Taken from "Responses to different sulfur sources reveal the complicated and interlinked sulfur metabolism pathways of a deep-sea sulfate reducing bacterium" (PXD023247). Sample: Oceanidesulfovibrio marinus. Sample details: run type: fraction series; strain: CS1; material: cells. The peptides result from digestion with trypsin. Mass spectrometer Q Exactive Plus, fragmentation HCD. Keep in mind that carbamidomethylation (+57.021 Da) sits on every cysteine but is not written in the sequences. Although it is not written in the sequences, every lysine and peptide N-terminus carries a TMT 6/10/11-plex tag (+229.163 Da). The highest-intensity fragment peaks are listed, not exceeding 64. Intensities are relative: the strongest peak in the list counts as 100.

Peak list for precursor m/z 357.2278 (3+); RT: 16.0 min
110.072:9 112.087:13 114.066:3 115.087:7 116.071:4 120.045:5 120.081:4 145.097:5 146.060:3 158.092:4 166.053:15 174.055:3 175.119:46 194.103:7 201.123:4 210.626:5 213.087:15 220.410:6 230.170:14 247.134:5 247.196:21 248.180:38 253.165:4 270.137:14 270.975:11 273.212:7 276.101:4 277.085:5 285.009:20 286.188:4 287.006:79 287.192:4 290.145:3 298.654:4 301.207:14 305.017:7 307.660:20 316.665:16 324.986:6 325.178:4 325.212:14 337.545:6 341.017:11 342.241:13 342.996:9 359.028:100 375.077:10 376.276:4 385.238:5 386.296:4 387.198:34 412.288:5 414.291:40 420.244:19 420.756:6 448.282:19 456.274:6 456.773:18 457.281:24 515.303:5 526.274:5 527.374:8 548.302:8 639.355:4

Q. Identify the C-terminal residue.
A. Arginine, written R.

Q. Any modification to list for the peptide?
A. No.

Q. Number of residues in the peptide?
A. 7 amino acid residues.

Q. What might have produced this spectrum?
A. ALIRPDR
Est. probability: 0.99
Close rivals: none close

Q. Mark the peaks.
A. y1 +R at 175.119; y2 +D at 290.145; y3 +P at 387.198; y3(2+) at 194.103; y6(2+) +LIR at 385.238; b1 +A at 301.207; b2 +L at 414.291; b3 +I at 527.374; b4(2+) +R at 342.241; b6(2+) +PD at 448.282; y1-NH3 at 158.092; y4-NH3 at 526.274; y5-NH3 at 639.355; a1 at 273.212; a2 at 386.296; Imm-R-NH3 at 112.087; tag ion at 230.170

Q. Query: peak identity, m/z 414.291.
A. The ion at m/z 414.291 is b2, corresponding to the first 2 residues (AL), charge 1+.

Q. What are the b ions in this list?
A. b1, b2, b3, b4 and b6.

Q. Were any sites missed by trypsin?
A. No missed sites.

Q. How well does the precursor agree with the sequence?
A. m/z calculated: 357.2275. Resulting error: +0.8 ppm.